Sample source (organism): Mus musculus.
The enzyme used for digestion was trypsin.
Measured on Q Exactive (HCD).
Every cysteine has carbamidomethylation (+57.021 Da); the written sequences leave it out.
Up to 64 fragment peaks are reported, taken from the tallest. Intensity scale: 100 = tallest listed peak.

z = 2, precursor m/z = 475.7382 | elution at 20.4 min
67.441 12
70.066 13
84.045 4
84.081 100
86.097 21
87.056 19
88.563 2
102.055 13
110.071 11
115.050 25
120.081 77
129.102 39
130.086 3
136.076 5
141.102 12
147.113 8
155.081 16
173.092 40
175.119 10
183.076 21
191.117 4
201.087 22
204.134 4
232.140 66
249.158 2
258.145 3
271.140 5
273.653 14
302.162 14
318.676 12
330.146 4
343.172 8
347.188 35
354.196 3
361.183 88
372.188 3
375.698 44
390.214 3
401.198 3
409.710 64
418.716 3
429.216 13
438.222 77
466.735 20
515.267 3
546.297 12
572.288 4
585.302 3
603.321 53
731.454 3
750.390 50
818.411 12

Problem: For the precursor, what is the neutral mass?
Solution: Computed: 949.462 Da. Method: (m/z − 1.00728) × 2.

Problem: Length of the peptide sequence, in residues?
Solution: 7 residues in total.

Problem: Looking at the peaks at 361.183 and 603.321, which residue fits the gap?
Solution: Between the peaks lies a gap of 242.138, matching lysine (K) with a diglycine remnant of ubiquitin, for which the residue mass is 242.138.

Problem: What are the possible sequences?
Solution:
1. EAFK(gg)EGR (99%)

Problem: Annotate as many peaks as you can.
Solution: immonium E-18 (84.05), a1 (102.06), immonium F (120.08), a2 (173.09), y1 (175.12), b2-18 (183.08), b2 (201.09), y2 (232.14), y4^2 (302.16), b3-18 (330.15), y3-18 (343.17), y3 (361.18), int(K(gg)E) (372.19), y5^2 (375.70), int(FK(gg)) (390.21), parent-18^2 (466.74), b4-18 (572.29), y4 (603.32), y5 (750.39)

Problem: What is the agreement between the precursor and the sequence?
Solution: Calc. m/z 475.7381, error +0.1 ppm.

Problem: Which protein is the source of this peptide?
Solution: Aldehyde dehydrogenase family 3 member B1 (Aldh3b1, Q80VQ0), residues 13 to 19.

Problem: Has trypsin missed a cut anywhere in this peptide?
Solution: Missed cleavages: none.